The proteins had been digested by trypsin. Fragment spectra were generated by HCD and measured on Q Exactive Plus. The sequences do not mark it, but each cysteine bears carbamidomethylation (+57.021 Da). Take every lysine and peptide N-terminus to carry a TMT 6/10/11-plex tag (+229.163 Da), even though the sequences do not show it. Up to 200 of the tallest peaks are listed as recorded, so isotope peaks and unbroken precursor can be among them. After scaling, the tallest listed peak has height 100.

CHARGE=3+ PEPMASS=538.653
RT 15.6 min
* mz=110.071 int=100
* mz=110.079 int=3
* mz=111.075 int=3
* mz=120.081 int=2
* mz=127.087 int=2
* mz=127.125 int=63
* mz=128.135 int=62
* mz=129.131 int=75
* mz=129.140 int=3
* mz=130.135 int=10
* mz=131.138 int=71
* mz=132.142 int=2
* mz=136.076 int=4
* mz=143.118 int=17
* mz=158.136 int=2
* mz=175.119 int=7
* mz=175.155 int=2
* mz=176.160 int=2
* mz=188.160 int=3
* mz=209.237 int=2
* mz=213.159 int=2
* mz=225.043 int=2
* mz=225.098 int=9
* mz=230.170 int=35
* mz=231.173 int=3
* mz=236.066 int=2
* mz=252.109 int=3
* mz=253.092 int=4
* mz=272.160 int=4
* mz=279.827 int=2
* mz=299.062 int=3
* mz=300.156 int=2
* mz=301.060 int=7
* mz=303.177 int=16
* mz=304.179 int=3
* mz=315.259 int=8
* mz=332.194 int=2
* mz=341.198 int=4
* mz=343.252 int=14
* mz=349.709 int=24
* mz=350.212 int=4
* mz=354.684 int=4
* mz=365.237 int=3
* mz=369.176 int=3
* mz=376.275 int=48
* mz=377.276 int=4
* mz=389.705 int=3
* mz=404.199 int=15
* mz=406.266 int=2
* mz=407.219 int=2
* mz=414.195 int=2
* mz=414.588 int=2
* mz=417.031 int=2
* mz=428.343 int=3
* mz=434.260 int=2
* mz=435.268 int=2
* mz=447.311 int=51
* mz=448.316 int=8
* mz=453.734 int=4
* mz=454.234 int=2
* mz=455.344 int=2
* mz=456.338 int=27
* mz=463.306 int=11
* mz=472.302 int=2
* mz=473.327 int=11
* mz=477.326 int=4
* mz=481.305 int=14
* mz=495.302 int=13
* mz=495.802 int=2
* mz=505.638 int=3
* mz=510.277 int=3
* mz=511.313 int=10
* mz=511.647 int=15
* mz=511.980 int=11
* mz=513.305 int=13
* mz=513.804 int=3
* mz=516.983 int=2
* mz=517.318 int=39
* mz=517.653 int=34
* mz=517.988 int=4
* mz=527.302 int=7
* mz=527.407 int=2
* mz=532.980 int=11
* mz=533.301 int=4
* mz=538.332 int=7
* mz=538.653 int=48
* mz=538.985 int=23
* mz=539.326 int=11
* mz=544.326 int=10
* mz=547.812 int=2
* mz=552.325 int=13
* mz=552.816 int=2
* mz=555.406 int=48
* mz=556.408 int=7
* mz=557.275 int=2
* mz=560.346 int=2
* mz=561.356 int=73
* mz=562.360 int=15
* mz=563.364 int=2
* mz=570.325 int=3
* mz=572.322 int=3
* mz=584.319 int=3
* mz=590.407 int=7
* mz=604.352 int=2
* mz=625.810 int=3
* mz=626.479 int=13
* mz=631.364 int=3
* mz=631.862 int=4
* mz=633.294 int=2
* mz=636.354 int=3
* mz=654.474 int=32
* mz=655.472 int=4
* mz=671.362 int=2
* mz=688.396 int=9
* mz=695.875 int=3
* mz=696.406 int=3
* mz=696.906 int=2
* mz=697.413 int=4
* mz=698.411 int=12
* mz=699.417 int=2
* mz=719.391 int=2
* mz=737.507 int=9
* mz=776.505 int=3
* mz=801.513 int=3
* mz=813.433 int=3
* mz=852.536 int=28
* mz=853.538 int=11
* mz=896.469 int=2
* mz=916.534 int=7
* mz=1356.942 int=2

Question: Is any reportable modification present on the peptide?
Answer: Yes. The peptide carries the following: oxidation on M5.

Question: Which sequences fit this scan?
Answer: IIVVM[+15.9949]DHNAK, 0.99

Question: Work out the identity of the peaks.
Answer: 110.071: imm(H) | 129.131: reporter | 561.356: y3 | 131.138: reporter | 127.125: reporter | 128.135: reporter | 447.311: y2 | 376.275: y1 | 538.653: p^3+ | 555.406: b3 | 517.318: p-CH4SO^3+ | 230.170: cleaved tag | 517.653: p-CH4SO^3+ 13C | 654.474: b4 | 852.536: b6-CH4SO | 456.338: b2 | 349.709: y4^2+ | 538.985: p^3+ 13C | 562.360: y3 13C | 343.252: b1 | 626.479: a4 | 698.411: y4 | 853.538: b6-CH4SO 13C | 532.980: p-NH3^3+ | 130.135: reporter | 544.326: y3-NH3 | 225.098: int. DH-CO | 737.507: b5-CH4SO | 315.259: a1 | 448.316: y2 13C | 916.534: b6 | 556.408: b3 13C | 527.302: b7^2+ | 350.212: y4^2+ 13C | 341.198: y4-NH3^2+ | 517.988: p-CH4SO^3+ 13C2 | 655.472: b4 13C | 253.092: int. DH | 377.276: y1 13C | 636.354: y9^2+ | 129.140: reporter | 813.433: y5 | 111.075: imm(H) 13C | 231.173: cleaved tag 13C | 252.109: int. HN | 584.319: b8^2+ | 428.343: a2 | 801.513: b5 | 527.407: a3 | 699.417: y4 13C | 604.352: y9-CH4SO^2+ | 407.219: y5^2+ | 563.364: y3 13C2 | 132.142: reporter 13C | 213.159: int. IV

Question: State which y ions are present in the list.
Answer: y1, y2, y3, y4, y5 and y9.

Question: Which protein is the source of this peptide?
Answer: CoA transferase subunit B (D0Y83_15610, A0A3T1CLH5), residues 139 to 148.

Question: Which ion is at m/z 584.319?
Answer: m/z 584.319 represents b8^2+, namely the first 8 residues (IIVVMDHN), charge 2+.

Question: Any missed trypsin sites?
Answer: Missed cleavages: none.